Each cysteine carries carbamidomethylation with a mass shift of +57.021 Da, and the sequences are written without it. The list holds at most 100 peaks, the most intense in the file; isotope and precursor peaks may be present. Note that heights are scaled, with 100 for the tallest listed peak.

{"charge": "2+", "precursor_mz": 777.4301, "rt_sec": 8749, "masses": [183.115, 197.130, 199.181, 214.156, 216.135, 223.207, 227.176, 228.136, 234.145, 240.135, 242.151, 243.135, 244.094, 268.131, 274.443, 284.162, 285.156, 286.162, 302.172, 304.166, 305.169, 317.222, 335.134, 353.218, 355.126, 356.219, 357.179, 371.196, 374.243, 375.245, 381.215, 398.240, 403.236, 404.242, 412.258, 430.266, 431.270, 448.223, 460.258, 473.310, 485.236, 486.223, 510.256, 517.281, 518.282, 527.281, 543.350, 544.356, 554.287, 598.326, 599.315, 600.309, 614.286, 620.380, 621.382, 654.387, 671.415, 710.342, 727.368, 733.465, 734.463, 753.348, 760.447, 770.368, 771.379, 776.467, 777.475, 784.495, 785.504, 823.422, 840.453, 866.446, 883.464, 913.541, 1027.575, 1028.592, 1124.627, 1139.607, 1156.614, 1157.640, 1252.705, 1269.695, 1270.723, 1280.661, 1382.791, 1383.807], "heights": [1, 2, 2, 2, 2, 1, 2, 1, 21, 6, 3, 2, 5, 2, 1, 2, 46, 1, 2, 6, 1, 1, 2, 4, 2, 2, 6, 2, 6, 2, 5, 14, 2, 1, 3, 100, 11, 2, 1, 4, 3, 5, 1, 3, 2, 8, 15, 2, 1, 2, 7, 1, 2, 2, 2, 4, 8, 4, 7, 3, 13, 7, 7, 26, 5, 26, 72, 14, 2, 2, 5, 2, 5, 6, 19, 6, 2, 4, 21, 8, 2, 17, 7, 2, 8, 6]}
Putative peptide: (carb)-QILENELQIPVSK (99%)
PTMs: carbamylation on the N-terminus
Bonds covered: 10 of 12
Protein match: FAS-associated factor 1 (FAF1, Q9UNN5)
Residues: 127-139
Taxon: Homo sapiens
Peaks accounted for: 234.145 -> y2; 430.266 -> y4; 543.350 -> y5; 671.415 -> y6; 784.495 -> y7; 913.541 -> y8; 1027.575 -> y9; 1156.614 -> y10; 1269.695 -> y11; 1382.791 -> y12; 285.156 -> b2; 398.240 -> b3; 527.281 -> b4; 770.368 -> b6; 883.464 -> b7; 216.135 -> y2-H2O; 412.258 -> y4-H2O; 654.387 -> y6-NH3; 1139.607 -> y10-NH3; 268.131 -> b2-NH3; 381.215 -> b3-NH3; 510.256 -> b4-NH3; 753.348 -> b6-NH3; 197.130 -> internal PV; 199.181 -> internal IL-CO; 214.156 -> internal LQ-CO; 227.176 -> internal IL; 242.151 -> internal LQ; 243.135 -> internal LE; 244.094 -> internal EN; 284.162 -> internal PVS; 356.219 -> internal ILE; 357.179 -> internal LEN; 371.196 -> internal ELQ; 485.236 -> internal NELQ; 486.223 -> internal LENE; 286.162 -> b2 iso1; 431.270 -> y4 iso1; 544.356 -> y5 iso1; 785.504 -> y7 iso1

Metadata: Sample organism: Homo sapiens. Sample conditions: run type: fraction series; material: cell lysate tryptic digest; method: 2D SCX-RP UHPLC-MS/MS, long gradients; fraction: SCX flow-through. The protease used was trypsin. Fragmentation mode: HCD.